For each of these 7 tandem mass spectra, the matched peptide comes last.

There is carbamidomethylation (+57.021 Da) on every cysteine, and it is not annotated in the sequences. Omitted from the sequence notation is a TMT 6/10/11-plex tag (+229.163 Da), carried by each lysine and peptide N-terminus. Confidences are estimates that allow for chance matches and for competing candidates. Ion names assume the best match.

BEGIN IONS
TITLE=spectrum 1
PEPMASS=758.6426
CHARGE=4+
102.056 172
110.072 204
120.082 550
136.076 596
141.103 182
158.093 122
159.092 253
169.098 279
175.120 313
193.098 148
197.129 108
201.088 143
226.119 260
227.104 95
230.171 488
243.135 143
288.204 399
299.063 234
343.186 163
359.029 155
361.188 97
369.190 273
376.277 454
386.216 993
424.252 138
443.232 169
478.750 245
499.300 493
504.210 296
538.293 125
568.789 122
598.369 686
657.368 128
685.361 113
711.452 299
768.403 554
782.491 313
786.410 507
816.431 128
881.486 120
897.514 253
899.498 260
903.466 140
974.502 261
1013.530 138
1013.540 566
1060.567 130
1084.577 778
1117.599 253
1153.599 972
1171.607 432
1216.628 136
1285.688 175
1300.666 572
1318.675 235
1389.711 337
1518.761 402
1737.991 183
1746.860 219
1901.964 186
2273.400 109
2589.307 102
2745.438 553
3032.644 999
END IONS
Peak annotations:
y1 175.120
y4 386.216
y5 499.300
y6 598.369
y7 711.452
y8 782.491
y9 897.514
y10 1060.567
y11 1117.599
y13 1285.688
y19(2+) 974.502
b2 424.252
b3 538.293
b4 685.361
b4(2+) 343.186
b5 786.410
b6 899.498
b7 1013.540
b8 1084.577
b9 1171.607
b10 1318.675
b11 1389.711
b12 1518.761
b13(2+) 816.431
b14 1746.860
y1-NH3 158.093
y4-NH3 369.190
b5-H2O 768.403
b6-H2O 881.486
b9-H2O 1153.599
b10-H2O 1300.666
a4 657.368
internal PA-CO 141.103
internal PA 169.098
internal AE 201.088
internal PAG 226.119
internal EI 243.135
internal PAGYD 504.210
E immonium 102.056
H immonium 110.072
F immonium 120.082
Y immonium 136.076
tag ion 230.171
First choice: GHNFTLNASFAEIDPAGYDALVIPGGR 99%
Bond coverage: 22 of 26

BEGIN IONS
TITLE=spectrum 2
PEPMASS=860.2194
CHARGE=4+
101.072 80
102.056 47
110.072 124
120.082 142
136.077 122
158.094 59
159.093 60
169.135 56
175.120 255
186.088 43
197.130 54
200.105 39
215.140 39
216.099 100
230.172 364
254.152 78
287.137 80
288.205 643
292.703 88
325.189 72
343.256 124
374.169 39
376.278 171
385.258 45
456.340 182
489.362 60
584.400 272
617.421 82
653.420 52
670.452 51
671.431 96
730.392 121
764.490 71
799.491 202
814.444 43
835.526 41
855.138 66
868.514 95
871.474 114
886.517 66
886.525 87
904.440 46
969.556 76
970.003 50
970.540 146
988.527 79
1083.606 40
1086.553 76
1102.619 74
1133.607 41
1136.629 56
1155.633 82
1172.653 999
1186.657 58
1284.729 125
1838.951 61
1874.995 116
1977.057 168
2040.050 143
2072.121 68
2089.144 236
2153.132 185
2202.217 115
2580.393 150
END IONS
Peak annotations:
y1 175.120
y2 288.205
y6 730.392
y14(2+) 970.003
y15 2040.050
y16 2153.132
y17(2+) 1133.607
b1 343.256
b2 456.340
b3 584.400
b4 671.431
b5 799.491
b6 886.517
b9 1172.653
y1-NH3 158.094
y9-CH4SO 1284.729
y14-CH4SO 1874.995
y16-CH4SO 2089.144
y17-CH4SO 2202.217
b4-H2O 653.420
b6-H2O 868.514
b7-H2O 969.556
b7-NH3 970.540
b8-H2O 1083.606
b9-NH3 1155.633
b17-H2O 2072.121
internal PV-CO 169.135
internal NA 186.088
internal PV 197.130
internal LT 215.140
internal QS 216.099
internal TNA 287.137
internal STNA 374.169
Q immonium 101.072
E immonium 102.056
F immonium 120.082
tag ion 230.172
First choice: LLQSQSTNAILTTFNEVNM[Oxidation]KPVMDLR 98%
Bond coverage: 13 of 25

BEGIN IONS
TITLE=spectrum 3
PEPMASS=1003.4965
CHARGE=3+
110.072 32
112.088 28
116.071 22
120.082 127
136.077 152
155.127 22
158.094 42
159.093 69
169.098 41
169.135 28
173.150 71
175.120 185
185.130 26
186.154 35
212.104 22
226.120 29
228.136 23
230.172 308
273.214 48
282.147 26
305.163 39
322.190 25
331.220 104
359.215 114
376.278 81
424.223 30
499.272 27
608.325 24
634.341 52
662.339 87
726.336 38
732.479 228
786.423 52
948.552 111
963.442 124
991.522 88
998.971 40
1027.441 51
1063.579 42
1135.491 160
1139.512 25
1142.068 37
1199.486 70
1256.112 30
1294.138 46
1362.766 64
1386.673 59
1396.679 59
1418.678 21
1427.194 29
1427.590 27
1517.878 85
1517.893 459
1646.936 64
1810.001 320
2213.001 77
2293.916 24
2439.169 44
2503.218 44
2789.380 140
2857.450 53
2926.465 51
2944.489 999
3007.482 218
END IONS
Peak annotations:
y1 175.120
y2 322.190
y6 732.479
y8 948.552
y9 1063.579
y11 1517.893
y12 1646.936
y13 1810.001
y15(2+) 991.522
b1 359.215
b4 726.336
b6 1027.441
b8 1199.486
y1-NH3 158.094
y2-NH3 305.163
b3-CH4SO 499.272
b4-CH4SO 662.339
b6-CH4SO 963.442
b8-CH4SO 1135.491
b10-CH4SO 1427.590
b15-CH4SO 2213.001
b17-CH4SO 2439.169
a1 331.220
internal LA 185.130
internal PKDTD 786.423
R-NH3 immonium 112.088
F immonium 120.082
Y immonium 136.077
W immonium 159.093
tag ion 230.172
First choice: EM[Oxidation]GYWDGDYEPKDTDLLALFR 99%
Bond coverage: 11 of 20

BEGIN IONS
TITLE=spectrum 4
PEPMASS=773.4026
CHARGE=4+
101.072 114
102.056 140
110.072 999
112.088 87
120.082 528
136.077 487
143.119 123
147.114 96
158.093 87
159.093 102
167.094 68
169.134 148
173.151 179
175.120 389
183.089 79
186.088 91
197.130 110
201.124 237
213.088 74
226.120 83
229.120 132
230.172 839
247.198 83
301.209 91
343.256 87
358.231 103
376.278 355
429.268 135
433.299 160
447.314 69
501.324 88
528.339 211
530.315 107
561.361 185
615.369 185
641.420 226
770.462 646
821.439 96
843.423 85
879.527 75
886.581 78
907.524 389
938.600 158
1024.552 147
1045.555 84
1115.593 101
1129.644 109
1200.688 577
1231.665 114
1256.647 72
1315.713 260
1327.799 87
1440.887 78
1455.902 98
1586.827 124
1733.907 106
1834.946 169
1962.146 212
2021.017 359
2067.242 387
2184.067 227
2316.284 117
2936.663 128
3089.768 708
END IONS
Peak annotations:
y1 175.120
y6 843.423
y7 1200.688
y8 1315.713
y11 1586.827
y12 1733.907
y13 1834.946
y15 2021.017
y16 2184.067
b1 358.231
b2 429.268
b3 528.339
b4 641.420
b5 770.462
b6 907.524
b9 1256.647
y1-NH3 158.093
b16-H2O(2+) 1115.593
a6 879.527
Q immonium 101.072
E immonium 102.056
H immonium 110.072
R-NH3 immonium 112.088
F immonium 120.082
Y immonium 136.077
W immonium 159.093
tag ion 230.172
First choice: QAVLEHYGETFGVDDKPWQAWR 99%
Bond coverage: 14 of 21

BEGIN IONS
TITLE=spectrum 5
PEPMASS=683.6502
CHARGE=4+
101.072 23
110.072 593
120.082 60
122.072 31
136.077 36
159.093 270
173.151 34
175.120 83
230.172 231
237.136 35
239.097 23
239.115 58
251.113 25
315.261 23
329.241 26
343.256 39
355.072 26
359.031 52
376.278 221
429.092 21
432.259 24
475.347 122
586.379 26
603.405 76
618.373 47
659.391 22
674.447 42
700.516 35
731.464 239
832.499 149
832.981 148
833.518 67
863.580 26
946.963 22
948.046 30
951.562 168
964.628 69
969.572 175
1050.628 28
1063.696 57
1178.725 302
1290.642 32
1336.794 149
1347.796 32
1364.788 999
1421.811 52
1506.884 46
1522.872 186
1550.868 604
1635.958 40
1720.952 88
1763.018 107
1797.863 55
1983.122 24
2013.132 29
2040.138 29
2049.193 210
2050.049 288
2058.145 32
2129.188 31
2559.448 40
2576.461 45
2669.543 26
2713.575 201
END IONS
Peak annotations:
y1 376.278
y2 475.347
y3 603.405
y4 674.447
y5 731.464
y7 969.572
b1 343.256
b2 700.516
b3 863.580
b4 964.628
b5 1063.696
b6 1178.725
b7(2+) 618.373
b8 1364.788
b9 1550.868
b11 1763.018
b14 2058.145
b15 2129.188
y3-NH3 586.379
y7-H2O 951.562
y8-H2O 1050.628
b13-H2O 1983.122
b14-H2O 2040.138
a1 315.261
a8 1336.794
a9 1522.872
internal VH 237.136
internal HT 239.115
Q immonium 101.072
H immonium 110.072
Y immonium 136.077
W immonium 159.093
tag ion 230.172
First choice: IKYTVDGEWLVHTGAQVK 99%
Bond coverage: 15 of 17

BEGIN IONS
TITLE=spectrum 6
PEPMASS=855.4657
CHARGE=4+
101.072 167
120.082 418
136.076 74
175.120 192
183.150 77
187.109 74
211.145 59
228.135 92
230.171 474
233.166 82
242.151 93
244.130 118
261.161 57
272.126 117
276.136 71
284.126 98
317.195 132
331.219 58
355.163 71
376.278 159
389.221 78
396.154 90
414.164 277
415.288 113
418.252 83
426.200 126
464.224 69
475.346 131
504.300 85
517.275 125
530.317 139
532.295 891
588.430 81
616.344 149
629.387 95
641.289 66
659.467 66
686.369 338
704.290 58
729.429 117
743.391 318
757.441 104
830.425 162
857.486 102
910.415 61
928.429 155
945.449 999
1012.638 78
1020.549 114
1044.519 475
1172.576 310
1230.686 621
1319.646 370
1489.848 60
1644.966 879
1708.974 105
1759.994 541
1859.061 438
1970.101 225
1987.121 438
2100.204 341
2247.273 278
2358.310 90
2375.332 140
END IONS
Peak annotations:
y1 175.120
y3 317.195
y5 517.275
y6 616.344
y7 729.429
y8 857.486
y9 1020.549
y11 1230.686
y13 1644.966
y14 1759.994
y15 1859.061
y16 1987.121
y17 2100.204
y18 2247.273
y19 2375.332
b1 331.219
b2 418.252
b3 532.295
b5 686.369
b6 743.391
b7 830.425
b8 945.449
b9 1044.519
b10 1172.576
b11 1319.646
y16-NH3 1970.101
y19-NH3 2358.310
b8-NH3 928.429
a3 504.300
internal PL-CO 183.150
internal PL 211.145
internal VQ 228.135
internal FL-CO 233.166
internal LQ 242.151
internal FL 261.161
internal VDG 272.126
internal QF 276.136
internal QFL 389.221
internal PGGSD 414.164
internal GK 415.288
internal DGK 530.317
internal VDGK 629.387
Q immonium 101.072
F immonium 120.082
Y immonium 136.076
tag ion 230.171
First choice: TSNPGGSDVQFLQVDGKPLYQLVAEAAR 99%
Bond coverage: 22 of 27

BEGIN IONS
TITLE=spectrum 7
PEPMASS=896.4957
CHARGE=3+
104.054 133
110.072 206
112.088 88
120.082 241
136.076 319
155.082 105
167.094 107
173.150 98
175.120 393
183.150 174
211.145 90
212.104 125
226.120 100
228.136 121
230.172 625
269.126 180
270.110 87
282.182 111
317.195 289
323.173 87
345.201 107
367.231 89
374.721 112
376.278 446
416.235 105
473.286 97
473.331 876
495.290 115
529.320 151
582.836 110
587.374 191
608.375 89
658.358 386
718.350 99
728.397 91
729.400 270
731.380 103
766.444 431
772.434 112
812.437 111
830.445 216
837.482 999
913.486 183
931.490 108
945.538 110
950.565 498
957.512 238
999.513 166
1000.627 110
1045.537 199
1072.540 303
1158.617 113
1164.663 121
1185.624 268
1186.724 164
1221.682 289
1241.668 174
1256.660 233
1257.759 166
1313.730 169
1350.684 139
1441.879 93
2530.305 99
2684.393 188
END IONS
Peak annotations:
y1 175.120
y3 317.195
y7 772.434
y9 957.512
y10 1072.540
y11 1185.624
y12 1256.660
b1 367.231
b2 495.290
b3 608.375
b5 766.444
b6 837.482
b7 950.565
b9 1164.663
b9(2+) 582.836
b10 1221.682
b5-H2O(2+) 374.721
internal DGP 270.110
internal PLA 282.182
H immonium 110.072
R-NH3 immonium 112.088
tag ion 230.172
First choice: HQITGAIVDGPLALDNAINLDAAR 99%
Bond coverage: 15 of 23

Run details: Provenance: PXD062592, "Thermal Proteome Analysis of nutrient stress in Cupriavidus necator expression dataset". Material from Cupriavidus necator H16 was analysed. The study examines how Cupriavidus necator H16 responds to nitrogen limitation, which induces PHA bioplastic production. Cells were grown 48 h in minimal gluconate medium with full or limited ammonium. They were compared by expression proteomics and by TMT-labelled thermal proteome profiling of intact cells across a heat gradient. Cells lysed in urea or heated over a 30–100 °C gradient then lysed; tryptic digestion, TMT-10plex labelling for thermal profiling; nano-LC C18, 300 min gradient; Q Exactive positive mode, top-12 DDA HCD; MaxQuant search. Protein cleavage by trypsin. Recorded on Q Exactive. Multiply charged fragments may be listed at their singly charged m/z, since the data were charge-deconvoluted.